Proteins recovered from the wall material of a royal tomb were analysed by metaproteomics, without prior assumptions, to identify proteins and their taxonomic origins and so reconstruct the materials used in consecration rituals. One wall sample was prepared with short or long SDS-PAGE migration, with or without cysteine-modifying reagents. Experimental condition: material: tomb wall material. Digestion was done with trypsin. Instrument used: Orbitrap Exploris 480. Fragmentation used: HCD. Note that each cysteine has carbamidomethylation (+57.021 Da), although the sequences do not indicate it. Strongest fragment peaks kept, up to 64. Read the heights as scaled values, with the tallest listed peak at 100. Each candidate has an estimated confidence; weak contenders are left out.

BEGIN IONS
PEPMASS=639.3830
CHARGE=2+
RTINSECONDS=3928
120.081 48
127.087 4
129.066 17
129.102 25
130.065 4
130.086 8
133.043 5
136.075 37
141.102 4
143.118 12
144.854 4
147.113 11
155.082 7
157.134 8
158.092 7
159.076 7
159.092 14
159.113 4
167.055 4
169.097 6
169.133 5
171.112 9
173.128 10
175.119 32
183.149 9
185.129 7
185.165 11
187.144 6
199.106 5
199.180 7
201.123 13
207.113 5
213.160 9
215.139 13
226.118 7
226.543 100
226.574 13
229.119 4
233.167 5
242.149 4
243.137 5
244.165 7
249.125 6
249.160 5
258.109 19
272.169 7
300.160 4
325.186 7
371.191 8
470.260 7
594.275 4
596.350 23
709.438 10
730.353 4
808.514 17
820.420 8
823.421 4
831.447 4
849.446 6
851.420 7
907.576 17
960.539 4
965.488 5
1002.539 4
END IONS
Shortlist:
  GAEIVVIPAGVPR (confidence 0.99)
PTMs: none; Molecular formula: C58H100N16O16; Calculated mass: 1276.7503 Da; Precursor error: +0.9 ppm; Bonds covered: 8 of 12
Annotation: y1 (175.119) | y2 (272.169) | y6 (596.350) | y7 (709.438) | y8 (808.514) | y9 (907.576) | b2 (129.066) | b3 (258.109) | b4 (371.191) | b5 (470.260) | y1-NH3 (158.092) | internal PAG (226.118) | internal PAGV (325.186)